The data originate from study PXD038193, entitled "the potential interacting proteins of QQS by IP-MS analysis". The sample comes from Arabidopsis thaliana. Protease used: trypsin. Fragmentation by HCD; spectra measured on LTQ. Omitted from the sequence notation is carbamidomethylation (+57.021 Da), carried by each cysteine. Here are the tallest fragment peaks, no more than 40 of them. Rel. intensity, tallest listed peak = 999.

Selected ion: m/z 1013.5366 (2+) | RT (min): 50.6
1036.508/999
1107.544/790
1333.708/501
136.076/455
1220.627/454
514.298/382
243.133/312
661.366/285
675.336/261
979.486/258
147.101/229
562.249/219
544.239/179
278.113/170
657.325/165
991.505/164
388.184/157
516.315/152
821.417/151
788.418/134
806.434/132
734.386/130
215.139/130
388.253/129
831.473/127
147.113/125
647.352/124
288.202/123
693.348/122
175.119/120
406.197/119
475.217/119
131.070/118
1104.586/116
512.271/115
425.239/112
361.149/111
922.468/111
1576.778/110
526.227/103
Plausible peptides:
* ELYSSILLAGGTSSMQQLK, fairly confident, 90%
PTMs: none | Intensity explained: 70% | Observed mass: 2025.059 Da | Order taken from the database: E1-L2, S4-I6, Q17-L18
Annotated peaks:
1036.508/999 y10
1107.544/790 y11
1333.708/501 y13
136.076/455 imm(Y)
1220.627/454 y12
514.298/382 ?
243.133/312 b2
661.366/285 ?
675.336/261 b6-H2O
979.486/258 y9
147.101/229 ?
562.249/219 b5-H2O
544.239/179 ?
278.113/170 ?
657.325/165 ?
991.505/164 ?
388.184/157 b3-H2O
516.315/152 y4
821.417/151 y7
788.418/134 b7-H2O
806.434/132 b7
734.386/130 y6
215.139/130 a2
388.253/129 y3
831.473/127 ?
147.113/125 y1
647.352/124 y5
288.202/123 ?
693.348/122 b6
175.119/120 ?
406.197/119 b3
475.217/119 b4-H2O
131.070/118 ?
1104.586/116 b11
512.271/115 ?
425.239/112 ?
361.149/111 ?
922.468/111 y8
1576.778/110 ?
526.227/103 ?